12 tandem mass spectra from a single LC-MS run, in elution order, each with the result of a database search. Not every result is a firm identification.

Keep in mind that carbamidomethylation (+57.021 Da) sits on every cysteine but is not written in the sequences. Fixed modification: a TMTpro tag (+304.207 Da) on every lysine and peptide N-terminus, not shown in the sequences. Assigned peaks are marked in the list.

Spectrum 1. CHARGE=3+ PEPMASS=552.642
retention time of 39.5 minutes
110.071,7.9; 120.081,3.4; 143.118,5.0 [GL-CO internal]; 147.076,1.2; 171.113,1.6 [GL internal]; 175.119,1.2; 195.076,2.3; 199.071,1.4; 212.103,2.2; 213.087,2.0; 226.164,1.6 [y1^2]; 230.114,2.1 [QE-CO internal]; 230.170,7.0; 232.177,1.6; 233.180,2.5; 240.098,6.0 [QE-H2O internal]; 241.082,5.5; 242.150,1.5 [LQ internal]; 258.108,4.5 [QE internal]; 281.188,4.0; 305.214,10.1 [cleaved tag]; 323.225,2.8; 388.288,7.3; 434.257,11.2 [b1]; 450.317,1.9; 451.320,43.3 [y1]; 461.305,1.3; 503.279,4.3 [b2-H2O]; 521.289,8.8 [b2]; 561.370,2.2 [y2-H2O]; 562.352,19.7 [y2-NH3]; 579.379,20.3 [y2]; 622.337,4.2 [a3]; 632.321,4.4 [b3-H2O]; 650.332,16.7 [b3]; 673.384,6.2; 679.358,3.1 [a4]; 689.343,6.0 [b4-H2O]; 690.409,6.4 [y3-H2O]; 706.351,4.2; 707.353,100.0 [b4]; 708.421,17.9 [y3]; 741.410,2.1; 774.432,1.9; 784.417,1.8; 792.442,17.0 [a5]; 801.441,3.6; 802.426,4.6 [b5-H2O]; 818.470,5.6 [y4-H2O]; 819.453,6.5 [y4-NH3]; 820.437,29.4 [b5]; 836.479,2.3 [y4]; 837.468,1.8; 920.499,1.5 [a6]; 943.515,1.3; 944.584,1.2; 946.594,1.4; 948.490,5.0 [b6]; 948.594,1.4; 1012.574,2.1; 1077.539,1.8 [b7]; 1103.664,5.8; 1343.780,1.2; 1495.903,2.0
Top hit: ESEGLQEQK [very high]
Mods: only the fixed ones
Calculated monoisotopic mass: 1654.9023 Da
Share of listed intensity explained: 80%

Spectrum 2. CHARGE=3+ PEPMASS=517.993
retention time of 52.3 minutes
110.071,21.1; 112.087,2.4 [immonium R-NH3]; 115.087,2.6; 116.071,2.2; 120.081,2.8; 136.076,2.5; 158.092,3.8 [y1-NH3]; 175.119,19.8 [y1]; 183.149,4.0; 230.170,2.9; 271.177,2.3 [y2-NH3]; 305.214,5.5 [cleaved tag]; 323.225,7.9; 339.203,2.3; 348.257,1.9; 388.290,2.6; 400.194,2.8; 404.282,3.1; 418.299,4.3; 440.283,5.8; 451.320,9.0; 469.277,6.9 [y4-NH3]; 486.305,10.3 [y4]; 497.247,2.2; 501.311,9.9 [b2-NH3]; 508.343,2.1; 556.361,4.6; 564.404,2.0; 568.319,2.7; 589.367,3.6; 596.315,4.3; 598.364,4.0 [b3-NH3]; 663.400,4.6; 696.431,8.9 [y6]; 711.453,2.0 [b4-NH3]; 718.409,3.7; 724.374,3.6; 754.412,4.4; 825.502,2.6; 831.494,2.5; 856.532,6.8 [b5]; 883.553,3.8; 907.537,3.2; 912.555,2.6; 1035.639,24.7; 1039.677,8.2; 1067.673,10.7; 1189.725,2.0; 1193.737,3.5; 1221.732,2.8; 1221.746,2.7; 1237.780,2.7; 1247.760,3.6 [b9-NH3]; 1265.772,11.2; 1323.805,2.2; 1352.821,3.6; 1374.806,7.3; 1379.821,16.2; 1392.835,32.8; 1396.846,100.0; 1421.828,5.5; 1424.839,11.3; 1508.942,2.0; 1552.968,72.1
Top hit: GRPLQPIPTLR [high]
Mods: only the fixed ones
Calculated monoisotopic mass: 1550.9581 Da
Share of listed intensity explained: 16%

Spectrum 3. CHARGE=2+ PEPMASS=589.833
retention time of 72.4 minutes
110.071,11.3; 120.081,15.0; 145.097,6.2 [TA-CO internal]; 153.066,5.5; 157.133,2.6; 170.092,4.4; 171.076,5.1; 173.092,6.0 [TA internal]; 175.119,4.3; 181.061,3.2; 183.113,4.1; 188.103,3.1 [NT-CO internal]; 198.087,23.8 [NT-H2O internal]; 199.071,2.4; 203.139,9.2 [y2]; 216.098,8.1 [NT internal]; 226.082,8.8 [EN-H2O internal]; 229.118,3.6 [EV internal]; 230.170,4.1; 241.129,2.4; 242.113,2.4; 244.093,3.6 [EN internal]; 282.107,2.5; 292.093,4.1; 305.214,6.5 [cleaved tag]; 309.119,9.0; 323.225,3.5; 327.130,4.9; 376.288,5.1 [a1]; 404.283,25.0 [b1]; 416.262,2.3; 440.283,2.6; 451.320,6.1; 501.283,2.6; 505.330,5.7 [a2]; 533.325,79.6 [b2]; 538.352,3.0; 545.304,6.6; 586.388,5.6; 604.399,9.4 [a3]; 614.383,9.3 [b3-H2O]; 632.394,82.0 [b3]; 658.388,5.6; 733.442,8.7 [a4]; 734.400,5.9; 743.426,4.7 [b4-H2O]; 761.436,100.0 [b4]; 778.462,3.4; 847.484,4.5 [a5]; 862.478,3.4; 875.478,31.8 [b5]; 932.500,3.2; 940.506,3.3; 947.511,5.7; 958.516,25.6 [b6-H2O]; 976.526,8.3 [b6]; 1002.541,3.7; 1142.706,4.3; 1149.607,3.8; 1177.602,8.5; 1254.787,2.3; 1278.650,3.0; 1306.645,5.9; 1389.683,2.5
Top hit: VEVENTAL [very high]
Mods: only the fixed ones
Calculated monoisotopic mass: 1177.6515 Da
Share of listed intensity explained: 72%

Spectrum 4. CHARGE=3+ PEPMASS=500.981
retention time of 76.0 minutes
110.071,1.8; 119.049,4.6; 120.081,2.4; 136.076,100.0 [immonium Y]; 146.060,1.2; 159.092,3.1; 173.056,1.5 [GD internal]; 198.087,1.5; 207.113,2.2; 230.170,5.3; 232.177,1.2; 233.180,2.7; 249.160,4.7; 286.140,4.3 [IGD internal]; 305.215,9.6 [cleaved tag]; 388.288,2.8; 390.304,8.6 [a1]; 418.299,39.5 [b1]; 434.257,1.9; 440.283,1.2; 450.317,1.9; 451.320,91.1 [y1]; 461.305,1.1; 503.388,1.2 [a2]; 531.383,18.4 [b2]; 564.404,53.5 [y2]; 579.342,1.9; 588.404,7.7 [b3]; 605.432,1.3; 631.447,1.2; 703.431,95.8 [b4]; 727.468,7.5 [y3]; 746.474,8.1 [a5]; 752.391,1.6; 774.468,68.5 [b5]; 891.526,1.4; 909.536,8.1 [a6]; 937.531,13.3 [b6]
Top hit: IIGDAYLK [very high]
Mods: only the fixed ones
Calculated monoisotopic mass: 1499.9209 Da
Share of listed intensity explained: 92%

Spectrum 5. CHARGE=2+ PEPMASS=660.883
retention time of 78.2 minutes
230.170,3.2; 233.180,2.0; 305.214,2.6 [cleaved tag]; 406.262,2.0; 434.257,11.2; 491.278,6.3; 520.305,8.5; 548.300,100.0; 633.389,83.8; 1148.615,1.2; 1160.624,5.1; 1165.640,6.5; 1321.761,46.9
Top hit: WSLEVLNR [low]

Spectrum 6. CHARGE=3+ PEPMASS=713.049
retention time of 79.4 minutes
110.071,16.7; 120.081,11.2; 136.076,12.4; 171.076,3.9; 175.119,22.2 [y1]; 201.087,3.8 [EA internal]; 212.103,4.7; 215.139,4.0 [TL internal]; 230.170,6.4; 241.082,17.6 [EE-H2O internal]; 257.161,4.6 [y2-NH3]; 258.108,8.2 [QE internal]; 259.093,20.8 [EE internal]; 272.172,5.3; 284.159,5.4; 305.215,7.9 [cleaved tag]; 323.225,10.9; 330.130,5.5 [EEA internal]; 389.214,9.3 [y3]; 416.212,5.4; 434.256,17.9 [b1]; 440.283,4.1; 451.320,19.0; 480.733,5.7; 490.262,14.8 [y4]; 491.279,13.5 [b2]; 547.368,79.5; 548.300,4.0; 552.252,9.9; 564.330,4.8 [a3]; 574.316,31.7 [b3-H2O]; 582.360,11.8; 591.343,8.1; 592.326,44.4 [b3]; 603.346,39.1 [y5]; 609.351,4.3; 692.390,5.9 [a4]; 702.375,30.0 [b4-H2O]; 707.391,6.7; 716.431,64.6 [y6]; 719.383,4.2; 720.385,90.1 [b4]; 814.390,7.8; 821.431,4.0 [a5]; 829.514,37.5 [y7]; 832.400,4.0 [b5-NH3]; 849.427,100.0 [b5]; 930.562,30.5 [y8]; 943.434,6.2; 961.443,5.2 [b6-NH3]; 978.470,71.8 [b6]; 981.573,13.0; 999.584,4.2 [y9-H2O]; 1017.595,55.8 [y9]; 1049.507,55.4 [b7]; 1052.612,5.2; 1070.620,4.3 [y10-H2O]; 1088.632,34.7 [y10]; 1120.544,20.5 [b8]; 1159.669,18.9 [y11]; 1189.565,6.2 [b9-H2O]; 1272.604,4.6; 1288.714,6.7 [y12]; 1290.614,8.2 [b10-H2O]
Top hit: EGTQEEAASTLLLTDVR [very high]
Mods: only the fixed ones
Calculated monoisotopic mass: 2136.1235 Da
Share of listed intensity explained: 77%

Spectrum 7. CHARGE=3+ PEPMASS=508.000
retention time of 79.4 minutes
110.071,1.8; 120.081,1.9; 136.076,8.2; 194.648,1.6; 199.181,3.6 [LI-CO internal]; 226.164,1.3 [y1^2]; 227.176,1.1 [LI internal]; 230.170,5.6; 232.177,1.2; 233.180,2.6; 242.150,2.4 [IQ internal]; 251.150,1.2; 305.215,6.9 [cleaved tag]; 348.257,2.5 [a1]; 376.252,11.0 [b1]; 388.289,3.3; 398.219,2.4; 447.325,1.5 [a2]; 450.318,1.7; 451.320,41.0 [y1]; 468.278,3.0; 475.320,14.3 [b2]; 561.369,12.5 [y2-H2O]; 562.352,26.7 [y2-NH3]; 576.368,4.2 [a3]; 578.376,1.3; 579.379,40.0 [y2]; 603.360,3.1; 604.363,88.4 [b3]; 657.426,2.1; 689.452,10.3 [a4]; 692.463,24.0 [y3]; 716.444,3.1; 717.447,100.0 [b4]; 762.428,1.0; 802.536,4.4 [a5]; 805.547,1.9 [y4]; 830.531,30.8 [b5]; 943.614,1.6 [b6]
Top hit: AVELIIQK [very high]
Mods: only the fixed ones
Calculated monoisotopic mass: 1520.9787 Da
Share of listed intensity explained: 90%

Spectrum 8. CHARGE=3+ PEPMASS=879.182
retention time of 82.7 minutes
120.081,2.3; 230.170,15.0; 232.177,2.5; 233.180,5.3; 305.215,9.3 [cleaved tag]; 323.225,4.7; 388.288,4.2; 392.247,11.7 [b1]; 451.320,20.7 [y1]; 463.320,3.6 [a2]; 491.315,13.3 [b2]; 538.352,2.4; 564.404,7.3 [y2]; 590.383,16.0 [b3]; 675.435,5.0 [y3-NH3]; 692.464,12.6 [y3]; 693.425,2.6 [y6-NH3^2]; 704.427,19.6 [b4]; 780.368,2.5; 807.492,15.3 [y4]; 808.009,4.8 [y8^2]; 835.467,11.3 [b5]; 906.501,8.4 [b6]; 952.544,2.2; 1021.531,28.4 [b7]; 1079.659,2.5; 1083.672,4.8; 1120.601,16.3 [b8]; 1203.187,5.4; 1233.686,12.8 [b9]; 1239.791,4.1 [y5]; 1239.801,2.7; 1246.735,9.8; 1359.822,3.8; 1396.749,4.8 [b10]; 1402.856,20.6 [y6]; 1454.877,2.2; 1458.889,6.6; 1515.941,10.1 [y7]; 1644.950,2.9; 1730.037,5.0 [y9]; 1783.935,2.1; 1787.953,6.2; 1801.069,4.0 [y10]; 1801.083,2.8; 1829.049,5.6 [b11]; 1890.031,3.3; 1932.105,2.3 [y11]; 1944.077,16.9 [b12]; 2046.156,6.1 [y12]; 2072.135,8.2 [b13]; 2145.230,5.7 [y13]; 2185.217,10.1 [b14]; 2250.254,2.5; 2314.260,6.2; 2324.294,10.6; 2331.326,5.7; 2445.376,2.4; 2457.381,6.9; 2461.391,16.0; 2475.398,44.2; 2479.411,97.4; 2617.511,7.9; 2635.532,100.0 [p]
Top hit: SVVNMADVIYKDQLK [very high]
Mods: only the fixed ones
Calculated monoisotopic mass: 2634.5236 Da
Share of listed intensity explained: 59%

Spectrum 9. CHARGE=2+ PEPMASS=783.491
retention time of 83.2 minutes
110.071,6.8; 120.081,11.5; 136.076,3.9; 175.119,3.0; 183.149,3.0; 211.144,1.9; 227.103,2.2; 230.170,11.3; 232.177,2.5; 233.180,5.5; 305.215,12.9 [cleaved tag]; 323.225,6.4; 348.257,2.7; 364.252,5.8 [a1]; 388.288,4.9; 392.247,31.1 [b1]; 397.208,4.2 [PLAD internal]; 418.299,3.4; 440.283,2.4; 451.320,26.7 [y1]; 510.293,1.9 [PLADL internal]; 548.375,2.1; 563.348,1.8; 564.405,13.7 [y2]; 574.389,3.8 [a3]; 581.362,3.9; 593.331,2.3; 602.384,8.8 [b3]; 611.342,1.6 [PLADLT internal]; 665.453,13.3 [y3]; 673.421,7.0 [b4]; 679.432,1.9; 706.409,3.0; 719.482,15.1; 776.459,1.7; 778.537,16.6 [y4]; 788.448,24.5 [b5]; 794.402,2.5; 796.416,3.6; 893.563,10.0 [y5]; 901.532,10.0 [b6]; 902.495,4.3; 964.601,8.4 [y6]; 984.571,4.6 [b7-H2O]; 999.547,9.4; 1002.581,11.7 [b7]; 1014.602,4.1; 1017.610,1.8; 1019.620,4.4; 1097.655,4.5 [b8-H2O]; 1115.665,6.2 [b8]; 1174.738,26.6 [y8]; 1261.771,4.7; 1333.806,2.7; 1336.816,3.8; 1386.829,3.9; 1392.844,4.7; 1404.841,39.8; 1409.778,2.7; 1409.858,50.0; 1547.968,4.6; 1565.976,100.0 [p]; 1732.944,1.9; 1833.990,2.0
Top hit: SPLADLTLK [very high]
Mods: only the fixed ones
Calculated monoisotopic mass: 1564.9685 Da
Share of listed intensity explained: 58%

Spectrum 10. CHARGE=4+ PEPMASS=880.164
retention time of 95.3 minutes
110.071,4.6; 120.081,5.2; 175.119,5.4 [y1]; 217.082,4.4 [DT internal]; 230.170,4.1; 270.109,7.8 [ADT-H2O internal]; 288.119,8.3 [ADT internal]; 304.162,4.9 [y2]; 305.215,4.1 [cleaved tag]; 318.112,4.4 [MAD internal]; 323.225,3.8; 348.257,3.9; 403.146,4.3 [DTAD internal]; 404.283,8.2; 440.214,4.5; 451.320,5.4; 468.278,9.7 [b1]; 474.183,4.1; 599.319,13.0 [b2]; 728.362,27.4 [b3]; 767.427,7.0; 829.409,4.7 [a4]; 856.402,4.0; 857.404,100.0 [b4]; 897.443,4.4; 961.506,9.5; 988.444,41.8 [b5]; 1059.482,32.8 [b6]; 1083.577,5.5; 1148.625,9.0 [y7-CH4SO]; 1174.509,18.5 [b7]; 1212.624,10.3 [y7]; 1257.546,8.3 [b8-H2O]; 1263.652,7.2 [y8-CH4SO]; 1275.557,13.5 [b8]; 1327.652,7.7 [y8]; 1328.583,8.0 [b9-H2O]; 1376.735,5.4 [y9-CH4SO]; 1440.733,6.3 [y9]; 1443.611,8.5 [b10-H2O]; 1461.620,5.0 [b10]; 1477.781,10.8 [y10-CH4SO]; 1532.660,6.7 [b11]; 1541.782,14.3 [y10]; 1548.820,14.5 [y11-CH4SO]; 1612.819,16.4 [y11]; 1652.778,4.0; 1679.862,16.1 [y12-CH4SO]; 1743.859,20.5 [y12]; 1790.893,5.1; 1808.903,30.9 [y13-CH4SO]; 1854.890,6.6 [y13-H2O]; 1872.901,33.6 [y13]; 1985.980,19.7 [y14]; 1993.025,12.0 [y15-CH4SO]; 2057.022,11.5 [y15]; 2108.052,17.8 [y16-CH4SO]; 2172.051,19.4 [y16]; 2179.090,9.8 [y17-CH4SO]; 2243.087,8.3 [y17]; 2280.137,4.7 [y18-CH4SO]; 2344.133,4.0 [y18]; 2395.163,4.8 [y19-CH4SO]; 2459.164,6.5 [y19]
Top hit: YMEEMADTADAIEMATLDKEM(+15.99)AEER [very high]
Mods: oxidation on M21
Calculated monoisotopic mass: 3516.6266 Da
Share of listed intensity explained: 89%

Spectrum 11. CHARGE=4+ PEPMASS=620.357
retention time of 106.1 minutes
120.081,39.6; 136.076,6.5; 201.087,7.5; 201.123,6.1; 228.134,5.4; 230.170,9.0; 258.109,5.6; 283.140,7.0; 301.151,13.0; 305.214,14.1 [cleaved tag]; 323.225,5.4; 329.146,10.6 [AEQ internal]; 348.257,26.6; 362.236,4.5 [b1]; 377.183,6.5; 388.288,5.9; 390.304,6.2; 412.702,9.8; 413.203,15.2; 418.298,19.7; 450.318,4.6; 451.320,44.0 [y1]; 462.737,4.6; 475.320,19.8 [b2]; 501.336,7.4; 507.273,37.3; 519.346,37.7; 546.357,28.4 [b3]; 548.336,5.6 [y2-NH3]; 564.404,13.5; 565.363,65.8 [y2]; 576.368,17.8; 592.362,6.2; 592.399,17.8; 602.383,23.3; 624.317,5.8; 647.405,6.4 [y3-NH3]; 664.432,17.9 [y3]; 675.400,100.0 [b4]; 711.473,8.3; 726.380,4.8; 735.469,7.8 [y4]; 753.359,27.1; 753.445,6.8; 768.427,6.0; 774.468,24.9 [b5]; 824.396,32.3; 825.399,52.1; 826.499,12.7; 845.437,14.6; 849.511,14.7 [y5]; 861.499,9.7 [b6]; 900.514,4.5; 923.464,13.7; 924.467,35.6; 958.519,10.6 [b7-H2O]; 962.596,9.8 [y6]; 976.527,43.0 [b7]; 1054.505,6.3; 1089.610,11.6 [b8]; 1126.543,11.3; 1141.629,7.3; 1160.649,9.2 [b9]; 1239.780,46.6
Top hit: GLAEVSDIAEQVLNAVNK [very high]
Mods: only the fixed ones
Calculated monoisotopic mass: 2477.3986 Da
Share of listed intensity explained: 41%

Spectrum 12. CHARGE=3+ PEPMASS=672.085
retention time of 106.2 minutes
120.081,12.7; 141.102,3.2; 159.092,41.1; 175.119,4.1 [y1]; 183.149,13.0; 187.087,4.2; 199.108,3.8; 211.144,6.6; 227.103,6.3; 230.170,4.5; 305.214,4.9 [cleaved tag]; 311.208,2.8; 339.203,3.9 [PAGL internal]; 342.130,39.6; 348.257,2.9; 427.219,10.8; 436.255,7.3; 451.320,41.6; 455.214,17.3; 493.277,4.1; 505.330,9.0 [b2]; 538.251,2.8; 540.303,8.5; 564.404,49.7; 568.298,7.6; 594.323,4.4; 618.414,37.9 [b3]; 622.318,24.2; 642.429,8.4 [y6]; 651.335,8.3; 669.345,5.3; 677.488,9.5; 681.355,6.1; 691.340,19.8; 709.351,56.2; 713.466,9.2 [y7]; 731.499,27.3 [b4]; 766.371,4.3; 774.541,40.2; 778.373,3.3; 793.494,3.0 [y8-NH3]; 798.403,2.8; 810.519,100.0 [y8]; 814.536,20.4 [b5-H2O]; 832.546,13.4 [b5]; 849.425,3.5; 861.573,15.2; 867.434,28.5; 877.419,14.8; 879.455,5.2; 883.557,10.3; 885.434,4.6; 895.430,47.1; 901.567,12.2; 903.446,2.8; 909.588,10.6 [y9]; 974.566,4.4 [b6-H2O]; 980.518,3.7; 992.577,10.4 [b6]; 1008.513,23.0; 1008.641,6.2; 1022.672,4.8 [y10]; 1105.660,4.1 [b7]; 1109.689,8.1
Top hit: SLLLTCLVPAGLLALR [very high]
Mods: only the fixed ones
Calculated monoisotopic mass: 2013.2345 Da
Share of listed intensity explained: 29%
Probably co-isolated: MGESWIPEDLLTFSPILK (4+, m/z 671.88): y1 451.32, b2 493.28, y2 564.40, b3 622.32, y3 677.49, b4 709.35, y4 774.54, y5 861.57, b5 895.43, b6 1008.51, y6 1008.64, y7 1109.69

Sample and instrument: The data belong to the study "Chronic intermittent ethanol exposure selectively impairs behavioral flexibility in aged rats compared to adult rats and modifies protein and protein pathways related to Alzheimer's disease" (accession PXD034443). The sample is from Rattus norvegicus. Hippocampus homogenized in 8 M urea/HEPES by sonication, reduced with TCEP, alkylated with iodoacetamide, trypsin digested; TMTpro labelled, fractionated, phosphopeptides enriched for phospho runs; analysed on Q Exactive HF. The sample: material: hippocampus; time: young adult (8 weeks old at start); tmt mix: ethanol gavage and water gavage rats; fraction: 12. Enzyme used for proteolysis: trypsin. MS used: Q Exactive HF.